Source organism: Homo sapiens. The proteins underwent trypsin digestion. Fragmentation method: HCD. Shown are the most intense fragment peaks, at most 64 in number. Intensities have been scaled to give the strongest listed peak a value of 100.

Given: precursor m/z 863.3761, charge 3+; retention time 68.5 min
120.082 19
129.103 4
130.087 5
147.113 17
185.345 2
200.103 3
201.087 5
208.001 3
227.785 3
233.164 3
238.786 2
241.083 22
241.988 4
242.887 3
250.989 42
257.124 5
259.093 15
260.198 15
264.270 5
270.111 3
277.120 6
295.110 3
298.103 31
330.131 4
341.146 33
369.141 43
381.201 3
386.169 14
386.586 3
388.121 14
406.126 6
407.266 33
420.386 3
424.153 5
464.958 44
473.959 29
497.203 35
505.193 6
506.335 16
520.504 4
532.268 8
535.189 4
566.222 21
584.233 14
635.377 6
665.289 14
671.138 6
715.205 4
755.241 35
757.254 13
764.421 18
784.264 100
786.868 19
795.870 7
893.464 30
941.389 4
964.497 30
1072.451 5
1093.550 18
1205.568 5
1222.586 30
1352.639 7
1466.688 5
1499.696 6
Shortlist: {"Q(deam)EGAQSVEEMFEEEAEEEVFLK": "85%"}
Formula: C111H166N24O45S; Theoretical neutral mass: 2587.1160 Da; Share of listed intensity explained: 48%; Bonds covered: 11 of 21; Protein match: TIR domain-containing adapter molecule 2 (TICAM2, Q86XR7); Precursor neutral mass: 2587.106 Da; Stretches of unproven order: Q1-E2, G3-E12
What each peak is:
  147.11 y(1) +K
  260.20 y(2) +L
  407.27 y(3) +F
  506.34 y(4) +V
  635.38 y(5) +E
  764.42 y(6) +E
  893.46 y(7) +E
  964.50 y(8) +A
  1093.55 y(9) +E
  1222.59 y(10) +E
  259.09 b(2) +Q(deam)E
  129.10 y(1)-H2O
  130.09 y(1)-NH3
  1205.57 y(10)-NH3
  241.08 b(2)-H2O
  298.10 b(3)-H2O
  369.14 b(4)-H2O
  497.20 b(5)-H2O
  584.23 b(6)-H2O
  941.39 b(9)-H2O
  200.10 int(AQ)
  201.09 int(EA)
  257.12 int(GAQ)
  277.12 int(FE)
  330.13 int(EEA)
  386.17 int(EGAQ)
  120.08 F immonium